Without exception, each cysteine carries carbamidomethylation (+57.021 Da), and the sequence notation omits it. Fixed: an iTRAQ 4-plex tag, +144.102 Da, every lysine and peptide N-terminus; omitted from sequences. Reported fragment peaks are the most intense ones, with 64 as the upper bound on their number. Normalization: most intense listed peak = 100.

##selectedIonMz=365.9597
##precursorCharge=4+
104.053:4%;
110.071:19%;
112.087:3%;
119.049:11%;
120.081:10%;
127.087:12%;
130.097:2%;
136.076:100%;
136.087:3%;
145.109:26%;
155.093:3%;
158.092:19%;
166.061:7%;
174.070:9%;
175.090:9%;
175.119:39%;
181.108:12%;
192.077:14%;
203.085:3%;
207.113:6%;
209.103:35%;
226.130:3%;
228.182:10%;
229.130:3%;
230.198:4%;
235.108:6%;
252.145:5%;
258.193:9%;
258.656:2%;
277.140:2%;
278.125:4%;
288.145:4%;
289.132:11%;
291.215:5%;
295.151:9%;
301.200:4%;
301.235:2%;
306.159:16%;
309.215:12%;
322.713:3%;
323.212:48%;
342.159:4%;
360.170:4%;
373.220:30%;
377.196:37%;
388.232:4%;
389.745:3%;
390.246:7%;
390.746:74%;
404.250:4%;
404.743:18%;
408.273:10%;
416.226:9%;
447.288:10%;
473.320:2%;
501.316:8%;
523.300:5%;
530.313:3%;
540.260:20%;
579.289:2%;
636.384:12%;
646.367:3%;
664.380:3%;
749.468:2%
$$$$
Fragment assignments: y1+ +R 175.119; y2+ +M 306.159; y3+ +A 377.196; y4+ +Y 540.260; b1+ +I 258.193; b2+ +D 373.220; b3++ +K 323.212; b4++ +Y 404.743; y1-NH3+ 158.092; y2-NH3+ 289.132; y3-NH3+ 360.170; a1+ 230.198; int(AM-CO) 175.090; int(AM) 203.085; int(YA-CO) 207.113; int(YA) 235.108; int(DK) 388.232; int(DKYL) 664.380; immonium M 104.053; immonium R-NH3 112.087; immonium Y 136.076; whole tag 145.109
Proposed peptides:
- IDKYLYAMR (0.99)
PTMs: only the fixed ones | Chemical formula: C62[13C]6H109N15[15N]2O16S | Monoisotopic mass: 1459.8101 Da | From protein: Hexokinase-1 (Hk1, P17710) | Location: 78-86 | Organism: Mus musculus | Neutral mass: 1459.810 Da

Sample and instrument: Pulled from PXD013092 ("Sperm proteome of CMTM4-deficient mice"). Species sampled: Mus musculus. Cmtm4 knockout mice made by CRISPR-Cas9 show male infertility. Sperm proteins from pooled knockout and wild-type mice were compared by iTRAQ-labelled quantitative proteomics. Sample details: material: sperm; itraq mix: Cmtm4 knockout and wild type. Peptides were generated by digestion with trypsin. Instrument | Q Exactive.